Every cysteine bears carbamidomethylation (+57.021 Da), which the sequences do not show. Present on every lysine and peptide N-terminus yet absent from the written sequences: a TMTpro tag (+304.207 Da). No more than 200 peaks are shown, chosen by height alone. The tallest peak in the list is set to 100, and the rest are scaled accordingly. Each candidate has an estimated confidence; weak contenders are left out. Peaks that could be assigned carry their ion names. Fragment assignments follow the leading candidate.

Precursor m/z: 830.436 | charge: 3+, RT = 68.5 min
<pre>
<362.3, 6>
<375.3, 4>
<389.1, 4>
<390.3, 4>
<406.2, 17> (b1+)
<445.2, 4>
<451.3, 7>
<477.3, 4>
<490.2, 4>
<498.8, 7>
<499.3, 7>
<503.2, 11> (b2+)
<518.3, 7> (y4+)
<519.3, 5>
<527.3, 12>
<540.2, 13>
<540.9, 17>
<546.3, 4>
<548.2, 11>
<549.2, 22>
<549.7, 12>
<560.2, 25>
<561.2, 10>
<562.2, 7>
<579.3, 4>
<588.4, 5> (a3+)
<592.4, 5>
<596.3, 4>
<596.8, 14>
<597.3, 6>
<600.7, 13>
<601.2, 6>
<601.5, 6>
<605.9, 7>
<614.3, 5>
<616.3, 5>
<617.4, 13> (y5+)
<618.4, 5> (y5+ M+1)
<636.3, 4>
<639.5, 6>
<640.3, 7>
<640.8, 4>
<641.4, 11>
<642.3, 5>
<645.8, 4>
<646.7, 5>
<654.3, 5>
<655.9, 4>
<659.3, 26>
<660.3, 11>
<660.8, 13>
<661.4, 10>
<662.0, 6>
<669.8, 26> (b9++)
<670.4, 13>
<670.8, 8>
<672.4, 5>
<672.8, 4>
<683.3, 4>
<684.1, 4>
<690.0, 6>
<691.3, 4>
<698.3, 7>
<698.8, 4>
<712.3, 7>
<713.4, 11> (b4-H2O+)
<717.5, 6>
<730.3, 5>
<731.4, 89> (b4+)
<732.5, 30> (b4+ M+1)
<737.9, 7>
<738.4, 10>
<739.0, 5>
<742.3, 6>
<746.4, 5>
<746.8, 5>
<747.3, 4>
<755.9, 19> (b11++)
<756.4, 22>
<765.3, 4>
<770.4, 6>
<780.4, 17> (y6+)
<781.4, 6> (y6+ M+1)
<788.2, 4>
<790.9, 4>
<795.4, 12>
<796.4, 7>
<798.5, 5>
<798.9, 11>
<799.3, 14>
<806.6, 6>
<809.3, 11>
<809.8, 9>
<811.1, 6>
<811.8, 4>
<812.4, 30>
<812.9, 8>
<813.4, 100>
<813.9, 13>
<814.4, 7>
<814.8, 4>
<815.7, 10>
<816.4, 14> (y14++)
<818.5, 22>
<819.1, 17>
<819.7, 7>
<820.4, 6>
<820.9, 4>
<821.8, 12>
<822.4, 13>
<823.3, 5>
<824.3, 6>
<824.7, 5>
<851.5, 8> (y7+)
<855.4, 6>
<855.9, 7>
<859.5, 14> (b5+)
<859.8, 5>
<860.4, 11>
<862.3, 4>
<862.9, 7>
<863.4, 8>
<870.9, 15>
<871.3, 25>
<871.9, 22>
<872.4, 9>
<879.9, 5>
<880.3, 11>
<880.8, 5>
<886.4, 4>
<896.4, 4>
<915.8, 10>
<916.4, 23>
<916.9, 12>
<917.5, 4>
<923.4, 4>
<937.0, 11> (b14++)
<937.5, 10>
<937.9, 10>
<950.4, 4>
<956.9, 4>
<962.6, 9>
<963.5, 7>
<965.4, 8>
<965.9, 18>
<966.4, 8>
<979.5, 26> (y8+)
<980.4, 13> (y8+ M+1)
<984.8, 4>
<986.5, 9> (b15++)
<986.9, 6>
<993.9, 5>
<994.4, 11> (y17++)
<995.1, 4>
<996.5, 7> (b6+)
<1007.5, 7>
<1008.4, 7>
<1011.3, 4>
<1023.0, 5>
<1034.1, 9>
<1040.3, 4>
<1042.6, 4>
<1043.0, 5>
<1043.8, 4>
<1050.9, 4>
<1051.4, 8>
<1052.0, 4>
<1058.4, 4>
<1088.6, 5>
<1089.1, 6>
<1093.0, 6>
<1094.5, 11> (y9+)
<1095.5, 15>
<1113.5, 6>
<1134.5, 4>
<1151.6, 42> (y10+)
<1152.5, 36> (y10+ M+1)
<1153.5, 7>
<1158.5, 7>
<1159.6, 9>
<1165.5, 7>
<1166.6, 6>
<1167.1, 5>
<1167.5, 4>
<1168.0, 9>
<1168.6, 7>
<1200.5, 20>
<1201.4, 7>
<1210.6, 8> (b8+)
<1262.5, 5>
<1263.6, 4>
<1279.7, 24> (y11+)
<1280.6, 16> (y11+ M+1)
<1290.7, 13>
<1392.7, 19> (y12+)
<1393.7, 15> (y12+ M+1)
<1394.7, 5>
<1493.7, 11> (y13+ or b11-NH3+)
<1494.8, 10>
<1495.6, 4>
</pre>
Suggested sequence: TPLDQHTLQGDQAYVETIR
Match confidence: almost certain, 99%
Explained intensity: 28%
Bond coverage: 14 of 18
Source protein: Protein sel-1 homolog 3 (SEL1L3, Q68CR1)
Position in protein: 641-659
Residues whose order the peaks leave open: L3-D4, E16-R19

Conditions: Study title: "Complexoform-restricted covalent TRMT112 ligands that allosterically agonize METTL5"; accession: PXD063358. Sample organism: Homo sapiens. Recorded for this sample: strain: Ramos; material: cells; extract: streptavidin enrichment of probe-labelled proteins (protein-directed ABPP); method: TMT multiplex, MS3, Orbitrap; multiplexed conditions: DMSO or competitors FWG-1A, FWG-1B, FWG-2A, FWG-2B (50 µM, 3 h) followed by alkyne probes FWG-3A, FWG-3B, FWG-4A, FWG-4B (10 µM, 1 h); fraction: 05. Digestion: trypsin. For these spectra the fragmentation method was CID. Expect fragment mass errors of up to 0.5 m/z.